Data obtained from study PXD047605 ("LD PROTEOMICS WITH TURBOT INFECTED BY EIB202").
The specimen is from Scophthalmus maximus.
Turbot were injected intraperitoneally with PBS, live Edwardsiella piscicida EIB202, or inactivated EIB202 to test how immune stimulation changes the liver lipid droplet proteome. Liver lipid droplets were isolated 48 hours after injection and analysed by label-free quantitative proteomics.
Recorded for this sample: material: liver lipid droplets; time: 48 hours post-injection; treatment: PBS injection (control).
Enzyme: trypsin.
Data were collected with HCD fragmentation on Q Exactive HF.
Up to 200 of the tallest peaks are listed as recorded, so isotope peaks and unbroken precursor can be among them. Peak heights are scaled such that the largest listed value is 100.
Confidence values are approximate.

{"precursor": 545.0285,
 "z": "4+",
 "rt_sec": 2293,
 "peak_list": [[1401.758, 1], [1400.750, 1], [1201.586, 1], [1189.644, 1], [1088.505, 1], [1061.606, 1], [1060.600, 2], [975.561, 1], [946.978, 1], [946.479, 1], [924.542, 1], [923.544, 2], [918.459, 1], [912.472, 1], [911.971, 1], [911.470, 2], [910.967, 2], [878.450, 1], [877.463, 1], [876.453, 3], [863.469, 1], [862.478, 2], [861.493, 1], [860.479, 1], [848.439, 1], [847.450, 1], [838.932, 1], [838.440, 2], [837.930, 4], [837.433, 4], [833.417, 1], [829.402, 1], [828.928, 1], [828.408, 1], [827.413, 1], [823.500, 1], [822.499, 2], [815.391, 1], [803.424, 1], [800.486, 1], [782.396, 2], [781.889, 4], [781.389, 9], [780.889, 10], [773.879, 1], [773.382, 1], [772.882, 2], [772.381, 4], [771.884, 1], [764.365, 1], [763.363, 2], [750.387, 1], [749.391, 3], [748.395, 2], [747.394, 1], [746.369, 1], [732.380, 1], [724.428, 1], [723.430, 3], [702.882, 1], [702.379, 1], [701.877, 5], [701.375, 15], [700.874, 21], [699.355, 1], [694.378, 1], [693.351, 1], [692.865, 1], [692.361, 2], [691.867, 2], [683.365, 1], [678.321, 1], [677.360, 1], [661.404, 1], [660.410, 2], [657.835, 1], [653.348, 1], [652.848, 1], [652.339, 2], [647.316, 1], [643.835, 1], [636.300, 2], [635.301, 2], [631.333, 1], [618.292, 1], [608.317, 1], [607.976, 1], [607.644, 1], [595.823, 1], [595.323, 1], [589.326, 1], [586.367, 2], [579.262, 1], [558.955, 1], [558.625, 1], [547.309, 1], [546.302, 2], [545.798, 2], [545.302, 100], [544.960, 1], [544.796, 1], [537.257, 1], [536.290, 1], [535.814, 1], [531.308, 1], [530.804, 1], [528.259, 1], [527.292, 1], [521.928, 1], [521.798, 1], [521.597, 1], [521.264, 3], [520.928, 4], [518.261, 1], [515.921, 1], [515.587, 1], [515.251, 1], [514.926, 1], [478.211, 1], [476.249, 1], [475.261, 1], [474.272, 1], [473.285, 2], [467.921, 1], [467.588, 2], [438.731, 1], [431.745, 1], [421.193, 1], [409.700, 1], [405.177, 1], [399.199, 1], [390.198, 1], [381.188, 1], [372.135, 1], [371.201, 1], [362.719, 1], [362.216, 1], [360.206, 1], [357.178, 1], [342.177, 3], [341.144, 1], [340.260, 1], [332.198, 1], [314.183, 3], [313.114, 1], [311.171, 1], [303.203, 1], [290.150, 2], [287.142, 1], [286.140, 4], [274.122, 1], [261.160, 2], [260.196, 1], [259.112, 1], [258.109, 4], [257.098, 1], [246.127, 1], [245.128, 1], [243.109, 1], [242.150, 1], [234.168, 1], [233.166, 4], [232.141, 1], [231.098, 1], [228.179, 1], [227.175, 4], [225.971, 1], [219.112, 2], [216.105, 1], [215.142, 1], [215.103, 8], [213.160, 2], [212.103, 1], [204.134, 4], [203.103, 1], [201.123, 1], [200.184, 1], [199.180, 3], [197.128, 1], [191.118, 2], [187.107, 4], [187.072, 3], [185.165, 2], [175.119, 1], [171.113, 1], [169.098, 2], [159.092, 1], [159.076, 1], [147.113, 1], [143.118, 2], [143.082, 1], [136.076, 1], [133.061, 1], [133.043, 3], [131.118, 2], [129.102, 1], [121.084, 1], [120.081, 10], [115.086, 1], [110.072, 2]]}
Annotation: immonium H (110.072) | int. AA-CO (115.086) | immonium F (120.081) | immonium F iso1 (121.084) | immonium C(cam) (133.043) | int. AA (143.082) | int. DA-CO (159.076) | y1 (175.119) | int. DA (187.072) | a2 (187.107) | int. AF-CO (191.118) | int. II-CO (199.180) | int. II-CO iso1 (200.184) | int. TV (201.123) | int. PN (212.103) | b2 (215.103) | b2 iso1 (216.105) | int. AF (219.112) | int. II (227.175) | int. II iso1 (228.179) | y2 (232.141) | int. FL-CO (233.166) | int. FL-CO iso1 (234.168) | int. IQ (242.150) | int. LC[Carbamidomethyl]-CO (246.127) | int. DAA (258.109) | int. DAA iso1 (259.112) | int. FL (261.160) | int. LC[Carbamidomethyl] (274.122) | b3 (286.140) | b3 iso1 (287.142) | int. AAF (290.150) | int. AFL (332.198) | int. PNE (341.144) | b4 (357.178) | y6++ (362.216) | y6++ iso1 (362.719) | int. C[Carbamidomethyl]PN (372.135) | int. DAAF (405.177) | int. FLC[Carbamidomethyl] (421.193) | y12+++ (467.588) | y12+++ iso1 (467.921) | y4 (473.285) | y13+++ (520.928) | y13+++ iso1 (521.264) | y13+++ iso2 (521.597) | y9-H2O++ (521.798) | y13+++ iso3 (521.928) | y9++ (530.804) | y9++ iso1 (531.308) | y14+++ (558.625) | y14+++ iso1 (558.955) | y5 (586.367) | y10++ (595.323) | y10++ iso1 (595.823) | y15+++ (607.644) | y15+++ iso1 (607.976) | y15+++ iso2 (608.317) | y16+++ (631.333) | y11-NH3++ (643.835) | int. PNEHTV (678.321) | y12-H2O++ (691.867) | y12-NH3++ (692.361) | y12-NH3++ iso1 (692.865) | y18+++ (693.351) | y12++ (700.874) | y12++ iso1 (701.375) | y12++ iso2 (701.877) | y12++ iso3 (702.379) | y6 (723.430) | y6 iso1 (724.428) | y13-H2O++ (771.884) | y13-NH3++ (772.381) | y13-NH3++ iso1 (772.882) | y13-NH3++ iso2 (773.382) | y13-NH3++ iso3 (773.879) | y13++ (780.889) | y13++ iso1 (781.389) | y13++ iso2 (781.889) | y13++ iso3 (782.396) | y7 (822.499) | y7 iso1 (823.500) | y14++ (837.433) | y14++ iso1 (837.930) | y15++ (910.967) | y15++ iso1 (911.470) | y15++ iso2 (911.971) | y15++ iso3 (912.472) | y8 (923.544) | y8 iso1 (924.542) | y16++ (946.479) | y16++ iso1 (946.978) | y9 (1060.600) | y9 iso1 (1061.606) | y10 (1189.644) | y12 (1400.750) | y12 iso1 (1401.758)
Match: VDAAFLC[Carbamidomethyl]PNEHTVHIIQGR (very high)
Calculated monoisotopic mass: 2176.0848 Da | Mass error: +0.1 ppm | Explained intensity: 51% | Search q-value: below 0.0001 | Neutral mass: 2176.085 Da